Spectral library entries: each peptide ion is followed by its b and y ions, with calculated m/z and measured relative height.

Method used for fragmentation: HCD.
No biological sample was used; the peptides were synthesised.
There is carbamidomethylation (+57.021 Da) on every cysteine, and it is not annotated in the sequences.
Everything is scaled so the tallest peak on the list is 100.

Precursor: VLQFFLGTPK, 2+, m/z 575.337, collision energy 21
213.160, 98 b2
244.166, 28 y2
341.218, 45 b3
345.213, 26 y3
402.235, 34 y4
469.261, 46 y8(2+)
488.287, 19 b4
662.387, 45 y6
809.456, 91 y7
906.508, 17 b8
937.514, 100 y8

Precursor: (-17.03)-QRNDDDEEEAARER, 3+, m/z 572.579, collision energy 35
175.119, 49 y1
230.635, 2 y3(2+)
266.154, 3 y4(2+)
268.140, 22 b2
301.672, 52 y5(2+)
304.162, 9 y2
364.136, 3 b6(2+)
366.193, 54 y6(2+)
382.183, 8 b3
428.657, 2 b7(2+)
430.715, 46 y7(2+)
495.236, 100 y8(2+)
497.210, 36 b4
531.300, 5 y4
552.749, 72 y9(2+)
602.337, 5 y5
610.263, 67 y10(2+)
612.237, 43 b5
667.776, 27 y11(2+)
706.787, 16 b12(2+)
724.798, 31 y12(2+)
727.264, 72 b6
731.379, 4 y6
771.309, 32 b13(2+)
856.307, 38 b7
985.349, 25 b8
1114.392, 15 b9

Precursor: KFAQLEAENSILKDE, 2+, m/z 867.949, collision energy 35
148.060, 12 y1
263.087, 9 y2
276.171, 18 b2
347.208, 12 b3
391.182, 100 y3
475.266, 6 b4
504.266, 35 y4
559.777, 12 b10(2+)
588.350, 18 b5
704.383, 9 y6
717.393, 15 b6
788.430, 12 b7
794.422, 12 b14(2+)
818.425, 9 y7
917.473, 21 b8
947.468, 6 y8
1018.505, 9 y9
1031.516, 15 b9
1118.548, 29 b10
1147.548, 9 y10
1231.632, 15 b11
1344.716, 9 b12

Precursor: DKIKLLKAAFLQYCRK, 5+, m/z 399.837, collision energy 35
147.113, 45 y1
152.111, 2 y2(2+)
232.126, 6 y3(2+)
243.158, 3 b4(2+)
244.129, 55 b2
299.700, 11 b5(2+)
303.214, 16 y2
304.208, 6 b8(3+)
313.658, 31 y4(2+)
327.887, 3 b9(3+)
357.213, 45 b3
377.687, 39 y5(2+)
428.901, 6 y10(3+)
434.229, 69 y6(2+)
455.808, 9 b8(2+)
463.245, 62 y3
466.596, 5 y11(3+)
485.308, 14 b4
491.326, 11 b9(2+)
504.290, 6 y12(3+)
507.763, 42 y7(2+)
543.282, 28 y8(2+)
564.861, 14 b10(2+)
578.800, 36 y9(2+)
598.392, 11 b5
626.308, 100 y4
642.848, 28 y10(2+)
699.390, 8 y11(2+)
711.476, 9 b6
754.366, 50 y5
867.451, 17 y6
1014.519, 3 y7
1085.556, 3 y8

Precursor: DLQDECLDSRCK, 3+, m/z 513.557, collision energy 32
147.113, 10 y1
229.118, 33 b2
275.642, 16 y4(2+)
307.143, 8 y2
333.155, 10 y5(2+)
357.177, 4 b3
389.697, 10 y6(2+)
463.245, 6 y3
469.713, 39 y7(2+)
534.234, 33 y8(2+)
550.277, 53 y4
591.748, 100 y9(2+)
655.777, 69 y10(2+)
665.304, 55 y5
778.388, 33 y6
938.418, 22 y7
1067.461, 10 y8
1182.488, 6 y9

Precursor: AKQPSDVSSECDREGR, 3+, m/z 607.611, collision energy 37
175.119, 4 y1
181.095, 2 y3(2+)
200.139, 22 b2
232.140, 10 y2
259.146, 4 y4(2+)
328.198, 21 b3
361.183, 5 y3
396.674, 3 y6(2+)
504.712, 4 y8(2+)
517.284, 8 y4
548.228, 14 y9(2+)
597.762, 35 y10(2+)
655.276, 6 y11(2+)
698.792, 16 y12(2+)
747.318, 100 y13(2+)
811.347, 5 y14(2+)